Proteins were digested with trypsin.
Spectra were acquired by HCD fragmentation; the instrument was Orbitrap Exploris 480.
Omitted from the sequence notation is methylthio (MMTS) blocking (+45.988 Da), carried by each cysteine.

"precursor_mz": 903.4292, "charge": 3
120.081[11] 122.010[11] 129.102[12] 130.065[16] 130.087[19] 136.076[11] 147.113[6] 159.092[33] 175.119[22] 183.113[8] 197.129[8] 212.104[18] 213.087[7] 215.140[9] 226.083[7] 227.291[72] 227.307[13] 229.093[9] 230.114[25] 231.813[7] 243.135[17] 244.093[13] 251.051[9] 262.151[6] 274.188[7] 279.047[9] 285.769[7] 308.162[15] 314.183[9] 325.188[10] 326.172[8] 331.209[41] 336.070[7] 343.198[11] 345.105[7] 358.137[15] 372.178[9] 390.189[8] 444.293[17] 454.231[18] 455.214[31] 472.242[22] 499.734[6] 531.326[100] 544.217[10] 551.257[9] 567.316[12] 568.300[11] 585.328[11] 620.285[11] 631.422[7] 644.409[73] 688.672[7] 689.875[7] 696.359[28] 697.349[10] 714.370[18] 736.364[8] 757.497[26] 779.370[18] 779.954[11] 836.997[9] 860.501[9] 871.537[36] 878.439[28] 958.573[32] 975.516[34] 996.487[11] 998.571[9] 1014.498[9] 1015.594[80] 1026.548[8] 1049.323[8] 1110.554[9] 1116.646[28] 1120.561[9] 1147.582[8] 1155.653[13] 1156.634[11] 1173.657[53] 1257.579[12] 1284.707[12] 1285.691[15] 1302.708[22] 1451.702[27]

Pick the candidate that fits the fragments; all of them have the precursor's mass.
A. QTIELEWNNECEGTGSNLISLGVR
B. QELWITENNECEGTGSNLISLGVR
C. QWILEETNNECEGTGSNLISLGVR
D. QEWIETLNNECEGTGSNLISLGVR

Option A. Per candidate, the matched b and y ions number 21 for A, 16 for B, 16 for C and 16 for D.

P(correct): 0.99
Assigned peaks: {"y1": 175.12, "y2": 274.19, "y3": 331.21, "y4": 444.29, "y5": 531.33, "y6": 644.41, "y7": 757.50, "y8": 871.54, "y9": 958.57, "y10": 1015.59, "y11": 1116.65, "y12": 1173.66, "y13": 1302.71, "y14": 1451.70, "b2": 230.11, "b3": 343.20, "b4": 472.24, "b5": 585.33, "b6": 714.37, "b8": 1014.50, "b10": 1257.58, "y3-NH3": 314.18, "y10-NH3": 998.57, "y12-H2O": 1155.65, "y12-NH3": 1156.63, "y13-H2O": 1284.71, "y13-NH3": 1285.69, "b2-H2O": 212.10, "b2-NH3": 213.09, "b3-H2O": 325.19, "b3-NH3": 326.17, "b4-H2O": 454.23, "b4-NH3": 455.21, "b5-H2O": 567.32, "b5-NH3": 568.30, "b6-H2O": 696.36, "b6-NH3": 697.35, "b8-H2O": 996.49, "internal TI-H2O": 197.13, "internal TI": 215.14, "internal NE-H2O": 226.08, "internal NN": 229.09, "internal IE": 243.14, "internal NE": 244.09, "internal EC-CO": 251.05, "internal EC": 279.05, "internal CEG": 336.07, "internal NNE": 358.14, "internal ELE": 372.18, "internal EWNN": 544.22, "imm. W": 159.09}